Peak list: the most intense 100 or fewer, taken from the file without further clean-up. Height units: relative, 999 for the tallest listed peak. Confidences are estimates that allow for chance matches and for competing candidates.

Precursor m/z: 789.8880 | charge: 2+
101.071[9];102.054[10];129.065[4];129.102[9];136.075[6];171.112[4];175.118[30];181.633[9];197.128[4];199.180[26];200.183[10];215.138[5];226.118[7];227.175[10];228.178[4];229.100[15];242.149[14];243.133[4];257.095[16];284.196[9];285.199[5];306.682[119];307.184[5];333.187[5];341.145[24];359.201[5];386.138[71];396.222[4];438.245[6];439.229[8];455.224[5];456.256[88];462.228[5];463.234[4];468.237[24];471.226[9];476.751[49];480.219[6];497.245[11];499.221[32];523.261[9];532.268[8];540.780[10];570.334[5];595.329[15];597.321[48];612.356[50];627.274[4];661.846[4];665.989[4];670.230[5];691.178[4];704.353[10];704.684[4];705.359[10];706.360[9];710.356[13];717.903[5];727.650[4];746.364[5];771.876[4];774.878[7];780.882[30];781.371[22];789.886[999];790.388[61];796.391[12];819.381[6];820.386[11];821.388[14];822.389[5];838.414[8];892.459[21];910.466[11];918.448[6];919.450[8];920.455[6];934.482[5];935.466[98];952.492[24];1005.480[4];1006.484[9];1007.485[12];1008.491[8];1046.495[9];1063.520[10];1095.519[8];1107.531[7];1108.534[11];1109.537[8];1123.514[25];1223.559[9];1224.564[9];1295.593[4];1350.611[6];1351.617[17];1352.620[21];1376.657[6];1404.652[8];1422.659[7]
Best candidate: C(+39.99)LELQPQDRPPSR, 0.75
Observed mass: 1577.761 Da
Fragment ions:
Q immonium 101.071
E immonium 102.054
y1 175.118
int LE-CO 215.138
int QP 226.118
a2 229.100
int LQ 242.149
int LE 243.133
b2 257.095
int PQD 341.145
y3 359.201
b3 386.138
y4-H2O 438.245
y4-NH3 439.229
y4 456.256
y8-NH3++ 468.237
a4 471.226
y8++ 476.751
int PQDR 497.245
b4 499.221
y9-NH3++ 532.268
y9++ 540.780
y5-NH3 595.329
y10++ 597.321
y5 612.356
b5 627.274
y11++ 661.846
y6-NH3 710.356
p-H2O++ 780.882
p-NH3++ 781.371
p++ 789.886
p++ isotope 790.388
y7-NH3 838.414
y8-H2O 934.482
y8-NH3 935.466
y8 952.492
y9-NH3 1063.520
a9 1095.519
b9 1123.514
a12 1376.657
b12 1404.652

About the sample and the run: The sample originates from Mus musculus. Conditions of this sample: material: keratinocytes; genotype: Cre-inducible TurboID-MAP3K1 transgenic. The digesting enzyme was trypsin. Note that the data were acquired on Orbitrap Eclipse with HCD fragmentation.